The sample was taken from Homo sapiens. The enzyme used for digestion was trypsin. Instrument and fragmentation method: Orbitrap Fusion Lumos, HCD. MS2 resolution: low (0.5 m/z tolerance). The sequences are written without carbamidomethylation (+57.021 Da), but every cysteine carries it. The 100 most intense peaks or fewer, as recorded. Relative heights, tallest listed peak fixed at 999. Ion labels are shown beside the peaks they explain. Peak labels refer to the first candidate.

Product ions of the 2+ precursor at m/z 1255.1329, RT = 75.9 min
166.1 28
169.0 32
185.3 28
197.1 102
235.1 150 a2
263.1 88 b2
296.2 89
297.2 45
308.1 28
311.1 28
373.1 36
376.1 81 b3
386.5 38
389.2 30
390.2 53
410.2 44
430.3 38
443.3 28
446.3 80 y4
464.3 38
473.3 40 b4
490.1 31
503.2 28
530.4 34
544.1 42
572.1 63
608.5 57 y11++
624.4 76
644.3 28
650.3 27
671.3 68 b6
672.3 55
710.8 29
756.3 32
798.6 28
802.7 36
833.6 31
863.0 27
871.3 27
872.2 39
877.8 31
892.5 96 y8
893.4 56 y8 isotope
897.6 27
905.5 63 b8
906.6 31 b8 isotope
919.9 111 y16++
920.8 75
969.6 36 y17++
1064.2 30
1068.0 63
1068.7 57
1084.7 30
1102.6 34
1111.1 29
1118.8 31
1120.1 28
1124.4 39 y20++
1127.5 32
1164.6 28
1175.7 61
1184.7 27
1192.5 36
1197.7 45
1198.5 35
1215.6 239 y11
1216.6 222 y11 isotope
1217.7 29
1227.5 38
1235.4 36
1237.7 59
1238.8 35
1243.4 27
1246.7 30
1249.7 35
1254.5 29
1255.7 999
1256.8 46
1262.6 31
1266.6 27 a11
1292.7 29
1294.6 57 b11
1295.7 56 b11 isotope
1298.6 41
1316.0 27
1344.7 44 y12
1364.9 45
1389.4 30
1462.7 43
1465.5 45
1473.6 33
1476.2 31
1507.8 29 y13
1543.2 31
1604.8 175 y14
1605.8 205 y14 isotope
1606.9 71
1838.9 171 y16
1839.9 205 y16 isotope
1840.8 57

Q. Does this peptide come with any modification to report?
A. No.

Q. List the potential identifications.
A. DFLPVVPHPYEPPEPSFDTVAR
Est. probability: 0.90

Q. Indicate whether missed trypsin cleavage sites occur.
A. No.

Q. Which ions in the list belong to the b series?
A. b2, b3, b4, b6, b8 and b11.

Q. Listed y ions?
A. y4, y8, y11, y12, y13, y14, y16, y17 and y20.

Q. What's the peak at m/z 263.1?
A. The peak at m/z 263.1 is the ion b2, which here means the first 2 residues (DF), charge 1+.